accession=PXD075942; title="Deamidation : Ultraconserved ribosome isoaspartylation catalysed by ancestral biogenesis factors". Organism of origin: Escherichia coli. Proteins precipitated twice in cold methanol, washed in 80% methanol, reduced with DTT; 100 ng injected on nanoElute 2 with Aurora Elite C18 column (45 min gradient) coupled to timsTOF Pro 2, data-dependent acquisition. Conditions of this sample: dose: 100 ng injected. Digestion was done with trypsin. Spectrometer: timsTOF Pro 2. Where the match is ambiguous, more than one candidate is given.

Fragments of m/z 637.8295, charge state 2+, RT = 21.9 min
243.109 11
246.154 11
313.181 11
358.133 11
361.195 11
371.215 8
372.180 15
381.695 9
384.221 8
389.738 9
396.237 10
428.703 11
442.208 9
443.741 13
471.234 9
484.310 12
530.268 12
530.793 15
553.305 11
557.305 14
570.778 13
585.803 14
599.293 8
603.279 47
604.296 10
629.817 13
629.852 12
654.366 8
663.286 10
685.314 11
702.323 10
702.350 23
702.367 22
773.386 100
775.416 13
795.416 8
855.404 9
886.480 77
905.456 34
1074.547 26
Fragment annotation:
773.386	y7+
886.480	y8+
603.279	y5+
1074.547	y10+
702.350	y6+
585.803	y11-NH3++
443.741	y8++
246.154	y2+
243.109	int(NQ)
358.133	int(DNQ)
685.314	y6-NH3+
471.234	y4-NH3+
654.366	b7-H2O+
Top hit: SLGMLAVDNQAR (very high, 98%)
Molecular formula: C52H91N17O18S; Theoretical neutral mass: 1273.6449 Da; Backbone bonds with an ion: 6 of 11; Source protein: Formate dehydrogenase, nitrate-inducible, major subunit (fdnG, P24183); Position in protein: 183-194; Species: Escherichia coli; Observed mass: 1273.644 Da